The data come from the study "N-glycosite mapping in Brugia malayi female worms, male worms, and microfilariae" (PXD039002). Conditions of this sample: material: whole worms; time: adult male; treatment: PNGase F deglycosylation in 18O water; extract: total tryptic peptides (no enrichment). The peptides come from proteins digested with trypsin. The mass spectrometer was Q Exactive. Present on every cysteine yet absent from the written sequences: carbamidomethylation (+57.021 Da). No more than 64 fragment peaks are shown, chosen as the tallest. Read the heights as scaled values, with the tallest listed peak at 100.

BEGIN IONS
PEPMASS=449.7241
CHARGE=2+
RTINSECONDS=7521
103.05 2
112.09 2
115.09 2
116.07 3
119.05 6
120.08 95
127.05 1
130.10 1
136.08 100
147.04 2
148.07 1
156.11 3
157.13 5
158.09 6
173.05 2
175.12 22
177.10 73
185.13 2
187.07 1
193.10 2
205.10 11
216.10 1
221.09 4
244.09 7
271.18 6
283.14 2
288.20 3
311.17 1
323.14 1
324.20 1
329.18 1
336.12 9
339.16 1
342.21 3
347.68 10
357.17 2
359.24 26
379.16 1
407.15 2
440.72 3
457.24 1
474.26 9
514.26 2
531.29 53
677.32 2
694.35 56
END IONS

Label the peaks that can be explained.
y1 +R 175.12 | y2 +L 288.20 | y3 +A 359.24 | y4 +D 474.26 | y5 +G 531.29 | y6 +Y 694.35 | y6++ 347.68 | b2 +GF 205.10 | y1-NH3 158.09 | y2-NH3 271.18 | y3-NH3 342.21 | y4-NH3 457.24 | y5-NH3 514.26 | y6-NH3 677.32 | y6-NH3++ 339.16 | a2 177.10 | precursor-H2O++ 440.72 | internal AL-CO 157.13 | internal GD 173.05 | internal AL 185.13 | internal DA 187.07 | internal YG-CO 193.10 | internal YG 221.09 | internal GDA 244.09 | internal YGD 336.12 | internal GDAL 357.17 | internal YGDA 407.15 | imm(R-NH3) 112.09 | imm(F) 120.08 | imm(Y) 136.08

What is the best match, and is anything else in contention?
GFYGDALR
Reliability: 0.99
Not ruled out: none in contention

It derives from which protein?
UNC-52/Perlecan, putative (Bm8494, A0A4E9FES7), residues 1038 to 1045; number of other genes with the same peptide: 1.